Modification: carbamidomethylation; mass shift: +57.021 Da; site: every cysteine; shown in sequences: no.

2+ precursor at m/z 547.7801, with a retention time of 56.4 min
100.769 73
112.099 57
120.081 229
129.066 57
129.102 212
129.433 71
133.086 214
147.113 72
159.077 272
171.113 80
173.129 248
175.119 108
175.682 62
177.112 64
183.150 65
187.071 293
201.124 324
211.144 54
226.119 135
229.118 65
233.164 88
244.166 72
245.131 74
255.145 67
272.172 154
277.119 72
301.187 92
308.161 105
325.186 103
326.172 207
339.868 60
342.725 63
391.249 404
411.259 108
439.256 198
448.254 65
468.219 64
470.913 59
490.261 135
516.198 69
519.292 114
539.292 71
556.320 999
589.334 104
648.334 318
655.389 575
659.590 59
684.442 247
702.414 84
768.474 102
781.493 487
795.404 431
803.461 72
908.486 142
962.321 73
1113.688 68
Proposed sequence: DALFEAFGPK
How sure: almost certain, 99%
Other contenders: none found
Theoretical neutral mass: 1093.5444 Da; Species: Mycobacterium tuberculosis
Annotation:
| m/z | ion |
|---|---|
| 147.113 | y1 |
| 244.166 | y2 |
| 301.187 | y3 |
| 448.254 | y4 |
| 519.292 | y5 |
| 648.334 | y6 |
| 795.404 | y7 |
| 908.486 | y8 |
| 490.261 | y9++ |
| 187.071 | b2 |
| 129.102 | y1-H2O |
| 159.077 | a2 |
| 120.081 | imm F |

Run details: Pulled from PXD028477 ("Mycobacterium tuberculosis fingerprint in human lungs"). The study covers Homo sapiens and Mycobacterium tuberculosis H37Rv. Proof-of-concept study testing whether pulmonary tuberculosis can be diagnosed from exhaled breath condensate (EBC) by detecting Mycobacterium tuberculosis lipids, lipoarabinomannan and proteins. Label-free proteomics compared individual EBCs from smear-positive adult TB patients and culture- or smear-positive children with healthy adults, healthy children and adults with bacterial pneumonia, and followed some children during anti-TB treatment. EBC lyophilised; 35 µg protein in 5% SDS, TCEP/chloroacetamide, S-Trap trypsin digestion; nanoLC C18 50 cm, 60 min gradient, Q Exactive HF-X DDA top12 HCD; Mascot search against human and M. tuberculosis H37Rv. The sample: material: exhaled breath condensate; extract: total protein, trypsin digest. Proteolysis was carried out with trypsin. MS/MS acquired on Q Exactive HF-X.